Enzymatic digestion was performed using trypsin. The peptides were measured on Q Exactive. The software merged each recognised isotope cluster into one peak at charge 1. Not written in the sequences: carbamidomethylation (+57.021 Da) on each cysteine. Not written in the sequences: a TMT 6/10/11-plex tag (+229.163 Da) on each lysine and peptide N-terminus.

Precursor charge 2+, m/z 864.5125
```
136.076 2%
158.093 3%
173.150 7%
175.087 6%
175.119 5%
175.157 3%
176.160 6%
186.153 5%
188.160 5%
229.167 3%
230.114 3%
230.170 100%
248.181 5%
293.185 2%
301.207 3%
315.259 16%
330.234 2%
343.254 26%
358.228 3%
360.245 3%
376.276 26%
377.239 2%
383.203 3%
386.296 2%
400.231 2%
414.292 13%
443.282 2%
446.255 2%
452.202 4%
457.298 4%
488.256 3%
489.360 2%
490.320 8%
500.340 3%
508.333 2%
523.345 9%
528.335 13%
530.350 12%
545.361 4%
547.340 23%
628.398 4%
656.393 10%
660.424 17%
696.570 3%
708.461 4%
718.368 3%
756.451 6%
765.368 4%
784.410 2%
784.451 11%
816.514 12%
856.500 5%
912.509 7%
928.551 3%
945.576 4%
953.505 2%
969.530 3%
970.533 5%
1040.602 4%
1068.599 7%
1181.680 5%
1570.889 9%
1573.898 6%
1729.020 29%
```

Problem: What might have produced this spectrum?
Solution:
* LANQQQGVLGNK | high, 99%

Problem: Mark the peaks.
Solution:
* 376.276 = y1
* 490.320 = y2
* 547.340 = y3
* 660.424 = y4
* 816.514 = y6
* 343.254 = b1
* 414.292 = b2
* 528.335 = b3
* 656.393 = b4
* 784.451 = b5
* 912.509 = b6
* 969.530 = b7
* 1068.599 = b8
* 1181.680 = b9
* 315.259 = a1
* 386.296 = a2
* 500.340 = a3
* 628.398 = a4
* 1040.602 = a8
* 230.170 = intact tag

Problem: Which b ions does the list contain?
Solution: b1, b2, b3, b4, b5, b6, b7, b8 and b9.

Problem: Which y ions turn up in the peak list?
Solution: y1, y2, y3, y4 and y6.